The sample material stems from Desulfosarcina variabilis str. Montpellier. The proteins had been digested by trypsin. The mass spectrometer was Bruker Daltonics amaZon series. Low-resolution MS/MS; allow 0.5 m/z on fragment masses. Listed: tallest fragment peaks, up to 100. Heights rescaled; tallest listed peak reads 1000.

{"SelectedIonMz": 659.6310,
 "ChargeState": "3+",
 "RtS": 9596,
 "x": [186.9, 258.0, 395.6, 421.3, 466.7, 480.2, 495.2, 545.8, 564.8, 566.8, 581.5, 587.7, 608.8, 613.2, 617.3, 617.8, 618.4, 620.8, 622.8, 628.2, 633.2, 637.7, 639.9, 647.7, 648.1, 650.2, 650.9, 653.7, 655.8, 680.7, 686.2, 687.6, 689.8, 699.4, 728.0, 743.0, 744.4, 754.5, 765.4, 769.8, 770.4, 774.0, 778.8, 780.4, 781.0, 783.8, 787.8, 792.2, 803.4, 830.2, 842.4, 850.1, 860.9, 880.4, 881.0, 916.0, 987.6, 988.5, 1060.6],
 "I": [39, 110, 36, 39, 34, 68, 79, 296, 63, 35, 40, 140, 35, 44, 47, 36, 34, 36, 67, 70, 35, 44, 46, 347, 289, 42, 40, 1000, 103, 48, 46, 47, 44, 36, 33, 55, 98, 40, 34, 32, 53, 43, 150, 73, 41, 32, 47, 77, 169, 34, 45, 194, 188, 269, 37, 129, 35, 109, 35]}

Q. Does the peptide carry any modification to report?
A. No reportable modification.

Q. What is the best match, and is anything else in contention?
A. AWYPVWNAGSTYTMAMK [confident]

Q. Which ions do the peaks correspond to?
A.
258.0 b2
421.3 b3
466.7 y8²⁺
480.2 y4
566.8 b10²⁺
587.7 y11²⁺
653.7 prec-H2O³⁺
680.7 y12²⁺
744.4 y6
778.8 y14²⁺
803.4 b6
860.9 y15²⁺
916.0 b16²⁺
988.5 b8
1060.6 y10